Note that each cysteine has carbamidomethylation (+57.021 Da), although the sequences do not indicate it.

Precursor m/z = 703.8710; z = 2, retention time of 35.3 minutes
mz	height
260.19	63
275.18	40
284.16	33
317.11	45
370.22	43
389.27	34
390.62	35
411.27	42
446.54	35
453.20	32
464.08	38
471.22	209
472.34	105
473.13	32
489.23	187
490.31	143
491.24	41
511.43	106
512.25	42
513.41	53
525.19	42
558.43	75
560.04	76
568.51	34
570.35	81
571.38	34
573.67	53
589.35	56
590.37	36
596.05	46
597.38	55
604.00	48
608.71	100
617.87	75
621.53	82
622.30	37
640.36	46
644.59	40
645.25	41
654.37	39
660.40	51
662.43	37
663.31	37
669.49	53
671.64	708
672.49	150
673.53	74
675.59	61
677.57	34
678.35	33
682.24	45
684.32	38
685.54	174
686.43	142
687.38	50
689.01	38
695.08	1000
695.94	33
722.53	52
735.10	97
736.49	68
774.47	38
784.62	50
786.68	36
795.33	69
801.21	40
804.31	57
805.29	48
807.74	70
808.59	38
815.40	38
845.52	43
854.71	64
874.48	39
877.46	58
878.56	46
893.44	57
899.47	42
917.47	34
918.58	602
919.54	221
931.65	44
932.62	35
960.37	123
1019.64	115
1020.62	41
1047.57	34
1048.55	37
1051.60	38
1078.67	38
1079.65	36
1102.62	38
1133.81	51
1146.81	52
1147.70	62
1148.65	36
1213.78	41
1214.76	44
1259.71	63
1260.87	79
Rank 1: TATNTPTMVTTLR
P(correct): 99%
Other candidates: none close
Modifications: none
Theoretical neutral mass: 1405.7235 Da
Error: +2.8 ppm
Explained intensity: 32%
Bond coverage: 5 of 12
Residues the ladder does not order: T1-N4, P6-M8, T11-R13
Fragment matches: 370.22: b4-H2O, 389.27: y3, 471.22: b5-H2O, 489.23: b5, 589.35: y5, 695.08: p-H2O^2, 899.47: b9-H2O, 917.47: b9, 918.58: y8, 919.54: y8+i, 1019.64: y9, 1020.62: y9+i, 1102.62: b11-NH3

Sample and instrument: Species sampled: Cutibacterium granulosum DSM 20700. Protease: trypsin. For these measurements the instrument was Orbitrap Fusion Lumos and fragmentation was done by CID. The fragment scans are low resolution (about ±0.5 m/z).